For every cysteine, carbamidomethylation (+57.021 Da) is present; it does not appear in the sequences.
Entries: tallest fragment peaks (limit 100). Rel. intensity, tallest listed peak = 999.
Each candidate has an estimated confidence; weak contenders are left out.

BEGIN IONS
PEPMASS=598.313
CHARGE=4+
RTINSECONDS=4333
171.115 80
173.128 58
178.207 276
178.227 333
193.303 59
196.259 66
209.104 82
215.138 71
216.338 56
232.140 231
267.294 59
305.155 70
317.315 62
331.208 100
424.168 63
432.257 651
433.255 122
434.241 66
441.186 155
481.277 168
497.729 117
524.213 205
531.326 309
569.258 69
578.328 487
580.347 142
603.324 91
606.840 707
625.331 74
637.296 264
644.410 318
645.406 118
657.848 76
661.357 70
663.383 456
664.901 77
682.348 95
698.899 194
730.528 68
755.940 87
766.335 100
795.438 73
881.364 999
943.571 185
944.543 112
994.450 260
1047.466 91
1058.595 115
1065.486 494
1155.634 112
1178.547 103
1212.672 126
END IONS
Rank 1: AHEGEIEDLALGPDGK(+114.04)LVTVGR (confidence 99%)
Mods: a diglycine remnant of ubiquitin on K16
Intensity explained: 69%
Bond coverage: 16 of 21
From protein: Guanine nucleotide-exchange factor SEC12 (PREB, Q9HCU5)
Residues: 194-215
Measured neutral mass: 2389.223 Da
Order taken from the database: A1-H2, E3-E5, G15-K16, G21-R22
Assignments:
b2 209.104
y2 232.140
y3 331.208
y4 432.257
b8^2+ 441.186
b9^2+ 497.729
b5 524.213
y5 531.326
y10^2+ 578.328
y11^2+ 606.840
int. PDGK(+114.04)L 625.331
b6 637.296
y6 644.410
y12^2+ 663.383
y13^2+ 698.899
b7 766.335
b8 881.364
y8 943.571
b9 994.450
y9 1058.595
b10 1065.486
y11 1212.672

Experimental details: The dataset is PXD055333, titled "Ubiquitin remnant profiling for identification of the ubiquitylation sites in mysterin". Species: Homo sapiens. Sample conditions: strain: HEK293T; material: cells; extract: K-ε-GG ubiquitin remnant peptide enrichment. The sample was digested using trypsin. Fragment spectra were generated by HCD and measured on Orbitrap Fusion Lumos.